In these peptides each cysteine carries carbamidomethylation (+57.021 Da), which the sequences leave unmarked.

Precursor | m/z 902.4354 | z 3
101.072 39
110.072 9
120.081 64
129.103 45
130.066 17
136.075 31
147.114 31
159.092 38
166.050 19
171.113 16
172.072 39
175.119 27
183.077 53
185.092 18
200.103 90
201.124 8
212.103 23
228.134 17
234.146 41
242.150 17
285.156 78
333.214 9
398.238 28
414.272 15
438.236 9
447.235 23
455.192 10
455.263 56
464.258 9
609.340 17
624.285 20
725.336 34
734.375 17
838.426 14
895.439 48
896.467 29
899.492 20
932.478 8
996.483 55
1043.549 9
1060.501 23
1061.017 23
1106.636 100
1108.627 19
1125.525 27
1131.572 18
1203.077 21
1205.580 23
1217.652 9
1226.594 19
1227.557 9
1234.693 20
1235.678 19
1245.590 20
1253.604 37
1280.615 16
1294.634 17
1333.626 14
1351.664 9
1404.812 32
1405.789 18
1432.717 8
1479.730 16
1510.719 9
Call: AQTGLDIREFYGQTETGLTCMVSK (very high)
Share of listed intensity explained: 49%
From protein: Acyl-coenzyme A synthetase ACSM2B, mitochondrial (ACSM2B, Q68CK6)
Peaks accounted for: 101.072 immonium Q, 120.081 immonium F, 129.103 y1-H2O, 136.075 immonium Y, 147.114 y1, 171.113 internal GL, 183.077 b2-NH3, 200.103 b2, 234.146 y2, 333.214 y3, 447.235 y4-NH3, 464.258 y4, 624.285 y5, 725.336 y6, 838.426 y7, 895.439 y8, 996.483 y9, 1060.501 y18(2+), 1125.525 y10, 1131.572 b10, 1203.077 y21(2+), 1226.594 y11, 1227.557 b22-H2O(2+), 1253.604 y22(2+), 1294.634 b11, 1351.664 b12, 1479.730 b13

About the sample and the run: The sample was obtained from Homo sapiens. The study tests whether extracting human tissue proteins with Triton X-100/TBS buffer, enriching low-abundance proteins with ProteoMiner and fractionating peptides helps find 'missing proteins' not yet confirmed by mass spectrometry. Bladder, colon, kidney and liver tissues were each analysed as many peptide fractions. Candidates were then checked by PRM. Triton X-100/TBS protein extraction, ProteoMiner low-abundance protein enrichment, tryptic digestion, peptide fractionation; LC-MS/MS on Q Exactive HF with PRM verification. The sample: material: liver tissue; method: LC-MS/MS, Q Exactive HF. Peptides were produced with trypsin as the protease. Fragmented by HCD.